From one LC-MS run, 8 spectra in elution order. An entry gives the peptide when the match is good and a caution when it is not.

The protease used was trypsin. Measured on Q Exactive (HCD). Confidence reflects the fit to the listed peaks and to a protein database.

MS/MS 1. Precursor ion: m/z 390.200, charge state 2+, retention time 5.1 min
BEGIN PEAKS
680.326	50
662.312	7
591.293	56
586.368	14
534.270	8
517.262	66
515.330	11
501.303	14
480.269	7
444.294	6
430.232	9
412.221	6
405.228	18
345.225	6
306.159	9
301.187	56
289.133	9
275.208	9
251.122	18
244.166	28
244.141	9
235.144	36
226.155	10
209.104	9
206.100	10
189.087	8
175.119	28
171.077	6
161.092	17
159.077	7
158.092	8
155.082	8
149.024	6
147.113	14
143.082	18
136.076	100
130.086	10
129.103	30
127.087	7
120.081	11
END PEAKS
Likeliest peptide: VYSEGPK 98%
Mods: none | Matched intensity: 58% | Bonds covered: 6 of 6
Fragment assignments: 127.087 [int(GP-CO)], 129.103 [y1-H2O+], 130.086 [y1-NH3+], 136.076 [imm(Y)], 147.113 [y1+], 155.082 [int(GP)], 226.155 [y2-H2O+], 235.144 [a2+], 244.166 [y2+], 301.187 [y3+], 412.221 [y4-H2O+], 430.232 [y4+], 517.262 [y5+], 662.312 [y6-H2O+], 680.326 [y6+]

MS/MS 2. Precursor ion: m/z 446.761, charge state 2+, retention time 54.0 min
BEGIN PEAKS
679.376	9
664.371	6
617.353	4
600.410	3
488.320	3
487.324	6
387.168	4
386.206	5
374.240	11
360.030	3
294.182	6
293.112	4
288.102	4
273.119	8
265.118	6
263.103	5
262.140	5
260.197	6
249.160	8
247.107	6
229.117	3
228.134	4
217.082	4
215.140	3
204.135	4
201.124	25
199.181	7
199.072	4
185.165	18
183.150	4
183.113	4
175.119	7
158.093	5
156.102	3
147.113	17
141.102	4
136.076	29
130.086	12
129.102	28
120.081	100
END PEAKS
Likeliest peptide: EYIIGGLK 90%
Mods: none | Matched intensity: 32% | Bonds covered: 5 of 7
Fragment assignments: 129.102 [y1-H2O+], 130.086 [y1-NH3+], 136.076 [imm(Y)], 147.113 [y1+], 228.134 [int(IGG)], 260.197 [y2+], 265.118 [a2+], 293.112 [b2+], 374.240 [y4+], 487.324 [y5+], 600.410 [y6+]

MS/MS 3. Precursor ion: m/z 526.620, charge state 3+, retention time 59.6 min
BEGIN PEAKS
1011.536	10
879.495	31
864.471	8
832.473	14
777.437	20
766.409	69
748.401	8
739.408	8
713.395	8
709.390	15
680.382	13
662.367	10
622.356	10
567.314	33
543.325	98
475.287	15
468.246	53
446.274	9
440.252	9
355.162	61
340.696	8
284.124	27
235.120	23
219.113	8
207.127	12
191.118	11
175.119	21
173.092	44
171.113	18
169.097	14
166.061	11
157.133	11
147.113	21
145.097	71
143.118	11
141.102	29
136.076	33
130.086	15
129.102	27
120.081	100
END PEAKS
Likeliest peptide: MVRRHPHVFGDVK 50%
Fragment assignments: 120.081 [imm(F)], 129.102 [y1-H2O+], 130.086 [y1-NH3+], 147.113 [y1+], 340.696 [b5++], 543.325 [b4+], 662.367 [b5-H2O+], 680.382 [b5+], 777.437 [b6+]

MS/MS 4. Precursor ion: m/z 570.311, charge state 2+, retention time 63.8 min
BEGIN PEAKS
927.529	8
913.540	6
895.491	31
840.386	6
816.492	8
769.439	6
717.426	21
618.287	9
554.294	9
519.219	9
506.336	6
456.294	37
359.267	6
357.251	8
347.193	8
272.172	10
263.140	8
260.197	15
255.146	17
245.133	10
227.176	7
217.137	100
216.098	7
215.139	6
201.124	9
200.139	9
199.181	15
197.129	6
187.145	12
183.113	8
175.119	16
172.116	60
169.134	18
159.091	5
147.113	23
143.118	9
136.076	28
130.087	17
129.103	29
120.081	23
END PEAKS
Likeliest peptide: IMSNTSFVLK 90%
Mods: none | Matched intensity: 41% | Bonds covered: 5 of 9
Fragment assignments: 120.081 [imm(F)], 129.103 [y1-H2O+], 130.087 [y1-NH3+], 147.113 [y1+], 217.137 [a2+], 245.133 [b2+], 260.197 [y2+], 359.267 [y3+], 506.336 [y4+], 895.491 [y8+]

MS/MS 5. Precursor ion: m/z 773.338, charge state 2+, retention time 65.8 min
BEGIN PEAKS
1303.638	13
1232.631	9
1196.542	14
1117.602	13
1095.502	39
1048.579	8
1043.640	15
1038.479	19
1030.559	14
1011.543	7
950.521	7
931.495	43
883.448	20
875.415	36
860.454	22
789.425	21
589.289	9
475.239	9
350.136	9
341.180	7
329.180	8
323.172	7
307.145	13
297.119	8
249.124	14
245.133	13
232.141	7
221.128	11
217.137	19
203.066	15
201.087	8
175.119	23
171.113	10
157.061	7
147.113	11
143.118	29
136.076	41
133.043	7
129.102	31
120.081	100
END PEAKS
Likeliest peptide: SDFTGYTGQNWNR 99%
Mods: none | Matched intensity: 48% | Bonds covered: 8 of 12
Fragment assignments: 120.081 [imm(F)], 136.076 [imm(Y)], 175.119 [y1+], 203.066 [b2+], 221.128 [int(FT-CO)], 249.124 [int(FT)], 350.136 [b3+], 475.239 [y3+], 589.289 [y4+], 875.415 [y7+], 1038.479 [y8+], 1095.502 [y9+], 1196.542 [y10+]

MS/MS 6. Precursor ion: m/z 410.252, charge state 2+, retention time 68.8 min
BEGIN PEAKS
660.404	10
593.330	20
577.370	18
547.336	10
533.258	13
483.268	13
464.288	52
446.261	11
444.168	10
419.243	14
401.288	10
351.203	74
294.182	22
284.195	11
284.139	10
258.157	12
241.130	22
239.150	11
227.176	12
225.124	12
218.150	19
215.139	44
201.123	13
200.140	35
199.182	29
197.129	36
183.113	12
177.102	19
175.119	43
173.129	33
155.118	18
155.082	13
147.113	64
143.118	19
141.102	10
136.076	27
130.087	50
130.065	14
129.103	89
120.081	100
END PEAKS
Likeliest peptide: EIIIGFK 90%
Mods: none | Matched intensity: 55% | Bonds covered: 5 of 6
Fragment assignments: 120.081 [imm(F)], 129.103 [y1-H2O+], 130.087 [y1-NH3+], 147.113 [y1+], 199.182 [int(II-CO)], 215.139 [a2+], 225.124 [b2-H2O+], 227.176 [int(II)], 284.195 [int(IIG)], 294.182 [y2+], 351.203 [y3+], 464.288 [y4+], 577.370 [y5+]

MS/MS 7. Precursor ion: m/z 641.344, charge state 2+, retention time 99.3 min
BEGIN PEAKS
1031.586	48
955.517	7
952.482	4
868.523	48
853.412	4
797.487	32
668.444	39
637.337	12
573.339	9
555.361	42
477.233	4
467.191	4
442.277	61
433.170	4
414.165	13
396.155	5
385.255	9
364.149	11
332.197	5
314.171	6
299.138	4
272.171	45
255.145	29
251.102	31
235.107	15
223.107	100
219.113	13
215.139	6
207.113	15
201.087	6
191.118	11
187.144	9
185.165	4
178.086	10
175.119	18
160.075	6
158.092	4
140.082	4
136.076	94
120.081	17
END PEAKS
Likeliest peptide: TYYADLLGIPR 90%
Mods: none | Matched intensity: 46% | Bonds covered: 6 of 10
Fragment assignments: 136.076 [imm(Y)], 158.092 [y1-NH3+], 175.119 [y1+], 207.113 [int(YA-CO)], 235.107 [int(YA)], 255.145 [y2-NH3+], 272.171 [y2+], 385.255 [y3+], 442.277 [y4+], 555.361 [y5+], 668.444 [y6+]

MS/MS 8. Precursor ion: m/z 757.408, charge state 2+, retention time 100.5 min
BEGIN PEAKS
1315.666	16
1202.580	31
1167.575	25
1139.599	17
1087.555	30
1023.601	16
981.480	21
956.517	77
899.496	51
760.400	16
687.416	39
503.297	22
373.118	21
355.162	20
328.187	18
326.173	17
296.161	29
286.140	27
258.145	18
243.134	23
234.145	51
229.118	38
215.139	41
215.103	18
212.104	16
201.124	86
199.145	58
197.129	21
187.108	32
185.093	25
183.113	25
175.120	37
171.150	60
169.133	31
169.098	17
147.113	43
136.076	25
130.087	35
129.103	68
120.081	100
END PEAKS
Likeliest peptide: EVFDLRPYFISK 85%
Mods: none | Matched intensity: 39% | Bonds covered: 6 of 11
Fragment assignments: 120.081 [imm(F)], 129.103 [y1-H2O+], 130.087 [y1-NH3+], 136.076 [imm(Y)], 147.113 [y1+], 201.124 [a2+], 229.118 [b2+], 234.145 [y2+], 503.297 [y8-H2O++], 760.400 [b6+], 1023.601 [y8+], 1167.575 [b9+]